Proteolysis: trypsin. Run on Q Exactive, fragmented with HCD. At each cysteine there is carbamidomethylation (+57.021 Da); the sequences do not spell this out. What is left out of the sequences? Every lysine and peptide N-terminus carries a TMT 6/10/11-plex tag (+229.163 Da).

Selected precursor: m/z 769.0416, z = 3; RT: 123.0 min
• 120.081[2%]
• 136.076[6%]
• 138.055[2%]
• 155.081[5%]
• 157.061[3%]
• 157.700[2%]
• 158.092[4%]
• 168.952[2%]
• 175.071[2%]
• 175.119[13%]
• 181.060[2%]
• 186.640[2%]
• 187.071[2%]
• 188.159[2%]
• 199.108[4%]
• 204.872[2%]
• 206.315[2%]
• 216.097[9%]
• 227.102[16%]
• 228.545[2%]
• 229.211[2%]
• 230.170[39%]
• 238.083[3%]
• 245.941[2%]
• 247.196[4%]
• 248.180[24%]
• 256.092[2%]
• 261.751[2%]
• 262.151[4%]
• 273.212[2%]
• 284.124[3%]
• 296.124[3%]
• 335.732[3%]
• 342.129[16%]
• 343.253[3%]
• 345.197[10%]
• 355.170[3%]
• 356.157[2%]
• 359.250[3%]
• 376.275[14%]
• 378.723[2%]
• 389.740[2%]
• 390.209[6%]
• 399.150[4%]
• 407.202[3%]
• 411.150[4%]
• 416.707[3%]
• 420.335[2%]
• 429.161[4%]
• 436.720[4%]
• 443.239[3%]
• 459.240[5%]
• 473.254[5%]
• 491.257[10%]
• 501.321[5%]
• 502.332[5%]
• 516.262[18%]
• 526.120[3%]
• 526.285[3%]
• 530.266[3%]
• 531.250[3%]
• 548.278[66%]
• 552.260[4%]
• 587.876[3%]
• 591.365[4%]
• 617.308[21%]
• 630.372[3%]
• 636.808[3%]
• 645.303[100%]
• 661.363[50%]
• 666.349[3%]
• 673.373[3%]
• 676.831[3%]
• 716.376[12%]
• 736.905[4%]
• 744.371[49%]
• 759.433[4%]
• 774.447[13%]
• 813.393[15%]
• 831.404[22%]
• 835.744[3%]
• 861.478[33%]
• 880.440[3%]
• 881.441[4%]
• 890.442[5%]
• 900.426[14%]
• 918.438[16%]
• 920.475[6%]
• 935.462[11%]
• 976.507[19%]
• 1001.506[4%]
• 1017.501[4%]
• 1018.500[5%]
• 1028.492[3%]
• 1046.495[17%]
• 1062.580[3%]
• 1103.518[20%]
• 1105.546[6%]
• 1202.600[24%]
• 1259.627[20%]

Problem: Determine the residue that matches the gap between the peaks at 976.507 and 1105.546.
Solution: The residue mass of glutamate (E) is 129.043, which matches the gap of 129.039.

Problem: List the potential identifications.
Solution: DGGGEVSSQGPEDSLLGTQSR, 0.99

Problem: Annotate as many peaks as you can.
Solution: 155.081 -> int GP | 157.061 -> int SS-H2O | 158.092 -> y(1)-NH3 | 175.071 -> int SS | 175.119 -> y(1) | 187.071 -> int GE | 199.108 -> int PE-CO | 216.097 -> int SQ | 227.102 -> int PE | 230.170 -> whole tag | 262.151 -> y(2) | 284.124 -> int GPE | 342.129 -> int PED | 345.197 -> b(1) | 378.723 -> y(7)-H2O 2+ | 390.209 -> y(3) | 399.150 -> int GPED | 429.161 -> int PEDS | 459.240 -> b(3) | 491.257 -> y(4) | 516.262 -> b(4) | 530.266 -> y(5)-H2O | 531.250 -> y(5)-NH3 | 548.278 -> y(5) | 617.308 -> a(5) | 645.303 -> b(5) | 661.363 -> y(6) | 716.376 -> a(6) | 744.371 -> b(6) | 774.447 -> y(7) | 813.393 -> b(7)-H2O | 831.404 -> b(7) | 861.478 -> y(8) | 890.442 -> a(8) | 900.426 -> b(8)-H2O | 918.438 -> b(8) | 976.507 -> y(9) | 1018.500 -> a(9) | 1028.492 -> b(9)-H2O | 1046.495 -> b(9) | 1103.518 -> b(10) | 1105.546 -> y(10) | 1202.600 -> y(11) | 1259.627 -> y(12)

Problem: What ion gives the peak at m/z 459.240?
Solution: m/z 459.240: b(3), the first 3 residues (DGG), charge 1+.